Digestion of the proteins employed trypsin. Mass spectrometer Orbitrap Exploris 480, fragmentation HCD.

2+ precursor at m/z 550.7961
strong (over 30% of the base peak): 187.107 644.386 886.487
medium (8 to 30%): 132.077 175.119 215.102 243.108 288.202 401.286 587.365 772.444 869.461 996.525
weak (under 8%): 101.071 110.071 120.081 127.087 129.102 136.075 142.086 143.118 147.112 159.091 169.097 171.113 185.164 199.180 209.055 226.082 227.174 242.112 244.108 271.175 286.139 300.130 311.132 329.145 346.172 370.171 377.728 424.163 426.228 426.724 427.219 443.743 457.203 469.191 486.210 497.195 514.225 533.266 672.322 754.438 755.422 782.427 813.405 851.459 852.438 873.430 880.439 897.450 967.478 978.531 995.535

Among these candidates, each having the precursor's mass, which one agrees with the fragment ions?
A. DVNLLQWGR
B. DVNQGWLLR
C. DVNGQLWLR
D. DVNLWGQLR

Result: B, DVNQGWLLR. Matched b and y ion counts: 7 for A, 12 for B, 10 for C and 8 for D.

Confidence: near certain
Interpreted peaks: 175.119 (y1), 288.202 (y2), 401.286 (y3), 587.365 (y4), 644.386 (y5), 772.444 (y6), 886.487 (y7), 443.743 (y7(2+)), 215.102 (b2), 329.145 (b3), 457.203 (b4), 514.225 (b5), 271.175 (y2-NH3), 755.422 (y6-NH3), 869.461 (y7-NH3), 311.132 (b3-H2O), 497.195 (b5-NH3), 187.107 (a2), 199.180 (int(LL-CO)), 227.174 (int(LL)), 243.108 (int(NQ)), 244.108 (int(GW)), 300.130 (int(NQG)), 486.210 (int(NQGW)), 101.071 (imm. Q), 159.091 (imm. W)